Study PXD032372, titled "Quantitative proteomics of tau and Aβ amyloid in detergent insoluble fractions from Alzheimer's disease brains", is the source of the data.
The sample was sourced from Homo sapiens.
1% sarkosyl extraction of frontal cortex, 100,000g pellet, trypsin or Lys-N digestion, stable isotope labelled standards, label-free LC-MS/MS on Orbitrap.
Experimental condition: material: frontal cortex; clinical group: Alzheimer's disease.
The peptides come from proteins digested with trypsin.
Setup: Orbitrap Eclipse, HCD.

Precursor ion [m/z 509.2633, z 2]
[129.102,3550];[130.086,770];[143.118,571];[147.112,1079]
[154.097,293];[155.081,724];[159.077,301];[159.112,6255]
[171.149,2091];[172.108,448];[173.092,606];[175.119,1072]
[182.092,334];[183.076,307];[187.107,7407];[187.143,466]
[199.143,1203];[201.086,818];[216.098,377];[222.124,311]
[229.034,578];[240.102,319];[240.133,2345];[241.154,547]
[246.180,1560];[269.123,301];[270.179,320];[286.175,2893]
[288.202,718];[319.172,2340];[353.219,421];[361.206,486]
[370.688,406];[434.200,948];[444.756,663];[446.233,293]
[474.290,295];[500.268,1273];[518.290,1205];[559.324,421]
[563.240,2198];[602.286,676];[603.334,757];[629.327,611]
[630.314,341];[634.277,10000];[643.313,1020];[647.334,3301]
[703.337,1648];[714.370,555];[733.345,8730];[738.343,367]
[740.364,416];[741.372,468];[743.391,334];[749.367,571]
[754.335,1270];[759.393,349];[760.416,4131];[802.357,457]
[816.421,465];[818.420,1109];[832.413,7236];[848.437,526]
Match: QASQELDVK
P(correct): 0.90
PTMs: none
Mass error: -1.8 ppm
Explained intensity: 14%
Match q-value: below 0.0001
Measured neutral mass: 1016.512 Da
Order taken from the database: Q1-A2, S3-Q4
Ions assigned:
| m/z | ion |
|---|---|
| 147.11 | y1 |
| 246.18 | y2 |
| 361.21 | y3 |
| 474.29 | y4 |
| 603.33 | y5 |
| 818.42 | y7 |
| 129.10 | y1-H2O |
| 130.09 | y1-NH3 |
| 714.37 | y6-NH3 |
| 182.09 | b2-H2O |
| 183.08 | b2-NH3 |
| 269.12 | b3-H2O |
| 754.34 | b7-H2O |
| 172.11 | a2 |
Another precursor seems to contribute: EKIETELR/2 at m/z 509.28, with y1 175.12, y2 288.20, b4 500.27, y4 518.29, y5 647.33, y6 760.42